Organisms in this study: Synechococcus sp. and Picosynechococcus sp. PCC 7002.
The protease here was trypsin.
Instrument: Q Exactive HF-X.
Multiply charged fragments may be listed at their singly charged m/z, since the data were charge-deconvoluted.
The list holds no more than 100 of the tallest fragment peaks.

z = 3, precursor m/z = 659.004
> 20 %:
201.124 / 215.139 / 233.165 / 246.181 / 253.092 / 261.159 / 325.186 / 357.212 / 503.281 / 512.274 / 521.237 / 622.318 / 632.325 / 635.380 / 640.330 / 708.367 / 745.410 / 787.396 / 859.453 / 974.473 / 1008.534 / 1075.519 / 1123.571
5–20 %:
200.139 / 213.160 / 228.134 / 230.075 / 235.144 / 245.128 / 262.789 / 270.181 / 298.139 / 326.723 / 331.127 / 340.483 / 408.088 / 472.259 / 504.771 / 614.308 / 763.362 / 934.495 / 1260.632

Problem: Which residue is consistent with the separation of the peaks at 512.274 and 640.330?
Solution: It works out to 128.056, which fits glutamine (Q) (residue mass 128.059).

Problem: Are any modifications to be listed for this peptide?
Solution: The answer is no.

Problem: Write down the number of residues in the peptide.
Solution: A total of 17 residues.

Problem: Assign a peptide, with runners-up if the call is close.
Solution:
#1 LSDPVQFLTDNLEEQVK [confident]

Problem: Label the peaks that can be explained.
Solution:
200.139  internal-VQ-CO
201.124  b2
215.139  internal-LT
228.134  internal-VQ
230.075  internal-DN
233.165  internal-FL-CO
246.181  y2
261.159  internal-FL
298.139  b3-H2O
325.186  internal-PVQ
331.127  internal-TDN
357.212  y3-NH3
503.281  y4
512.274  b5
614.308  y5-H2O
622.318  b6-H2O
632.325  y5
640.330  b6
745.410  y6
787.396  b7
859.453  y7
974.473  y8
1075.519  y9

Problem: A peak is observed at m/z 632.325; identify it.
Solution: For m/z 632.325, the assignment is y5: the last 5 residues (EEQVK), charge 1+.

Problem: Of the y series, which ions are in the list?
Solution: y2, y4, y5, y6, y7, y8 and y9.

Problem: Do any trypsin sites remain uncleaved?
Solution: Zero.